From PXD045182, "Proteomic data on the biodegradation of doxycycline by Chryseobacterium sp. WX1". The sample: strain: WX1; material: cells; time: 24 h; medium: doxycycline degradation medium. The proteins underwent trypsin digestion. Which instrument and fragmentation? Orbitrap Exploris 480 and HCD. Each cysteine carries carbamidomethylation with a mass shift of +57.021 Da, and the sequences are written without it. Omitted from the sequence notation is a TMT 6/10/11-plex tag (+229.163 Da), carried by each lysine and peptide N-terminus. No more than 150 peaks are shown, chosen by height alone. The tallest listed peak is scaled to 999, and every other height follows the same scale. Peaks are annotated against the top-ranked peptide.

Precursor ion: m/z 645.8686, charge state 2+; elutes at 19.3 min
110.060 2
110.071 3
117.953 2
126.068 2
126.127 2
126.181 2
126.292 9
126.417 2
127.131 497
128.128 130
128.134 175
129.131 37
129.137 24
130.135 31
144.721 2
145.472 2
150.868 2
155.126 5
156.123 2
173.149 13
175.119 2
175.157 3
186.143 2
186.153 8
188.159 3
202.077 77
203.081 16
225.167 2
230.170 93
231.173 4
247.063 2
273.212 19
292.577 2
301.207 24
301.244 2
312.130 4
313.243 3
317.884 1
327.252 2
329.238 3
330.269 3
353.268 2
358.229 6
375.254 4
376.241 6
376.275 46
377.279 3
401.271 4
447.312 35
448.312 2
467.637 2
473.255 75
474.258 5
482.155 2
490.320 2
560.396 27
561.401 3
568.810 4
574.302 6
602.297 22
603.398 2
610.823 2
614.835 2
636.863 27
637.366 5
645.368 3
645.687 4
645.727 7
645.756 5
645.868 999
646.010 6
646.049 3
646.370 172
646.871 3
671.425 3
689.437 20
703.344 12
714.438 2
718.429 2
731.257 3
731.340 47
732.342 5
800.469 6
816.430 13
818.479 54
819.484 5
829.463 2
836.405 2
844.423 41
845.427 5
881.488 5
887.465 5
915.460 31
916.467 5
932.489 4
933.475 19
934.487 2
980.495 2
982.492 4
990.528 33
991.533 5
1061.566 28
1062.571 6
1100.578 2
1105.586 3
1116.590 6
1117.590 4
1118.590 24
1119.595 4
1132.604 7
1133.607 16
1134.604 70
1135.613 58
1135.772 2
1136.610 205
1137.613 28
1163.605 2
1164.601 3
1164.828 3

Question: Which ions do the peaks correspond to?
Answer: 645.868 -> prec++, 127.131 -> reporter, 128.134 -> reporter, 646.370 -> prec++ iso1, 128.128 -> reporter, 230.170 -> whole tag, 473.255 -> b3, 818.479 -> y5, 731.340 -> b5, 376.275 -> y1, 844.423 -> b6, 129.131 -> reporter, 447.312 -> y2, 990.528 -> y7, 130.135 -> reporter, 915.460 -> b7, 636.863 -> prec-H2O++, 560.396 -> y3, 129.137 -> reporter, 301.207 -> b1, 602.297 -> b4, 689.437 -> y4, 273.212 -> a1, 816.430 -> a6, 703.344 -> a5, 358.229 -> b2, 574.302 -> a4, 800.469 -> y5-H2O, 887.465 -> a7, 819.484 -> y5 iso1, 637.366 -> prec-H2O++ iso1, 845.427 -> b6 iso1, 916.467 -> b7 iso1, 732.342 -> b5 iso1, 991.533 -> y7 iso1, 474.258 -> b3 iso1, 231.173 -> whole tag iso1, 646.871 -> prec++ iso2, 377.279 -> y1 iso1, 561.401 -> y3 iso1, 671.425 -> y4-H2O, 448.312 -> y2 iso1, 126.127 -> reporter

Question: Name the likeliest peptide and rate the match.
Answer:
1. AGDEELAK	99%

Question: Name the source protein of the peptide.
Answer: Trigger factor (EG352_10870, A0AAD0YSS9, Chryseobacterium indologenes), residues 217 to 224 (shared; other genes: 2).

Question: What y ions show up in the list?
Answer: y1, y2, y3, y4, y5 and y7.

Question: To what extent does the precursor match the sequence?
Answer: theoretical_mz=645.8689; error=-0.5 ppm.

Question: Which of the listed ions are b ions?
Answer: b1, b2, b3, b4, b5, b6 and b7.